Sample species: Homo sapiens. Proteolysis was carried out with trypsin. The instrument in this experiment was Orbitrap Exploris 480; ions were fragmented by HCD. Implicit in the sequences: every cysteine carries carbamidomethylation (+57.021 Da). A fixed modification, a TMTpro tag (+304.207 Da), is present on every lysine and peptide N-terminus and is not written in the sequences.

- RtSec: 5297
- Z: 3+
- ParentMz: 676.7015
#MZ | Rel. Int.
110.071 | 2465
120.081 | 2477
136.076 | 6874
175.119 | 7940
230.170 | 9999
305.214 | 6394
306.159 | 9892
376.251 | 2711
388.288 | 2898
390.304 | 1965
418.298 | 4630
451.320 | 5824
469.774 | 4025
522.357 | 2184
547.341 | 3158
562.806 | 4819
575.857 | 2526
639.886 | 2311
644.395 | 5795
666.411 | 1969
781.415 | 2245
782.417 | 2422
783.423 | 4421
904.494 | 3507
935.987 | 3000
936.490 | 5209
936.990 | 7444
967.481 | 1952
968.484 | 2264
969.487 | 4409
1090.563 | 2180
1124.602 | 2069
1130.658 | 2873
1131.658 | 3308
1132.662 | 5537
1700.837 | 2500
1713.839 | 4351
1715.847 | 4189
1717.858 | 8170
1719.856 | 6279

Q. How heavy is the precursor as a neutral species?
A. In daltons, 2027.083, from (m/z − 1.00728) × 3.

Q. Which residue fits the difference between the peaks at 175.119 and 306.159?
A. Observed difference: 131.040. Matching residue: methionine (M). Residue mass: 131.040.

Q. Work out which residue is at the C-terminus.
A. Arginine, written R.

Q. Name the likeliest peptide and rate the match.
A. LEELDADKAEMR [0.99]

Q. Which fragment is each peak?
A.
- y2, 306.159
- y1, 175.119
- tag ion, 305.214
- y7(2+), 562.806
- b1, 418.298
- y5(2+), 469.774
- b5, 904.494
- b2, 547.341
- b7, 1090.563
- y7, 1124.602
- a1, 390.304